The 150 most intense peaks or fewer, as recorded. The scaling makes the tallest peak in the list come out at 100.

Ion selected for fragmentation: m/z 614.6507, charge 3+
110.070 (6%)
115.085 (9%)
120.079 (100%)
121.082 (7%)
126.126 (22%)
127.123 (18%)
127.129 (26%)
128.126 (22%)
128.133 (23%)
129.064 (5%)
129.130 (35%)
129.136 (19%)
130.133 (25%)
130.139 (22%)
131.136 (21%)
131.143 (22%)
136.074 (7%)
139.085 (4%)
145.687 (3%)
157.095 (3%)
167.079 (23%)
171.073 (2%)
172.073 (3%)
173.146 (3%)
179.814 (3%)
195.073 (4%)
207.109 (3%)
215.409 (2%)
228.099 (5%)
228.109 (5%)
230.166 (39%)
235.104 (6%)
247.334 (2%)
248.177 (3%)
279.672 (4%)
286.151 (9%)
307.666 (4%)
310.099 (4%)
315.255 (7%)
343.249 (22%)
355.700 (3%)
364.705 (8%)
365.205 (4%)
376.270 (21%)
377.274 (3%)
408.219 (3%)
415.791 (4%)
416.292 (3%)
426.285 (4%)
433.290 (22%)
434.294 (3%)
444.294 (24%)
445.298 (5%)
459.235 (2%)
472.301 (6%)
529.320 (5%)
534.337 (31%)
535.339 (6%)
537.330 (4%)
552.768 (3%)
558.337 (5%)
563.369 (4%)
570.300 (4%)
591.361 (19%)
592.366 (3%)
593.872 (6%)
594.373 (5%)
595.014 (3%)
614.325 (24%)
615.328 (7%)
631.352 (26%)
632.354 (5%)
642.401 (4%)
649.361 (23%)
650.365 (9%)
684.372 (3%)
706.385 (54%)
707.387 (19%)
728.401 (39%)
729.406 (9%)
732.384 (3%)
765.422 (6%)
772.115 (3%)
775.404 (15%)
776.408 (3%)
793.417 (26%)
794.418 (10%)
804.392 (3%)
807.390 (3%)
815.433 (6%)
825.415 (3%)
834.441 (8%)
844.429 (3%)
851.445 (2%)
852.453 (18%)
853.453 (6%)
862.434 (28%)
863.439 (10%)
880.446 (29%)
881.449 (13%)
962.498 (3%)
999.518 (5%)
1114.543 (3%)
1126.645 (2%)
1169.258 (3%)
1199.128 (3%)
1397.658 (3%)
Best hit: [TMT6plex]-LTFDSSFSPN[Ammonia-loss]TGK[TMT6plex] (confidence 75%)
Precursor neutral mass: 1840.930 Da
Interpreted peaks: y1 at 376.270, y2 at 433.290, y3 at 534.337, y4 at 631.352, y5 at 728.401, y5^2+ at 364.705, y6 at 815.433, y6^2+ at 408.219, y7 at 962.498, b1 at 343.249, b2 at 444.294, b3 at 591.361, b4 at 706.385, b5 at 793.417, b6 at 880.446, b8 at 1114.543, y4-NH3^2+ at 307.666, y5-H2O^2+ at 355.700, b2-H2O at 426.285, b5-H2O at 775.404, b6-H2O at 862.434, a1 at 315.255, a3 at 563.369, a5 at 765.422, a6 at 852.453, internal-PN[Ammonia-loss]-CO at 167.079, internal-PN[Ammonia-loss] at 195.073, internal-SF-CO at 207.109, internal-SF at 235.104, immonium F at 120.079, whole tag at 230.166, tag reporter at 126.126, tag reporter at 127.123, tag reporter at 127.129, tag reporter at 128.126, tag reporter at 128.133, tag reporter at 129.130, tag reporter at 129.136, tag reporter at 130.133, tag reporter at 130.139, tag reporter at 131.136, tag reporter at 131.143, immonium F iso1 at 121.082, y5^2+ iso1 at 365.205, y1 iso1 at 377.274, y2 iso1 at 434.294, b2 iso1 at 445.298, y3 iso1 at 535.339, b3 iso1 at 592.366, y4 iso1 at 632.354, b4 iso1 at 707.387, y5 iso1 at 729.406, b5-H2O iso1 at 776.408, b5 iso1 at 794.418, a6 iso1 at 853.453, b6-H2O iso1 at 863.439, b6 iso1 at 881.449

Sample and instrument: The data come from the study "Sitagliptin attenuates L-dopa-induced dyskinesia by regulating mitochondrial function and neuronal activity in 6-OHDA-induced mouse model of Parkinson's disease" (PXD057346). In terms of species, the sample is from Mus musculus. Sample details: run type: fraction series; material: striatum; mixed conditions: vehicle + L-dopa and sitagliptin + L-dopa; fraction: fraction 05. For digestion, trypsin was used. Setup: Orbitrap Exploris 240, HCD.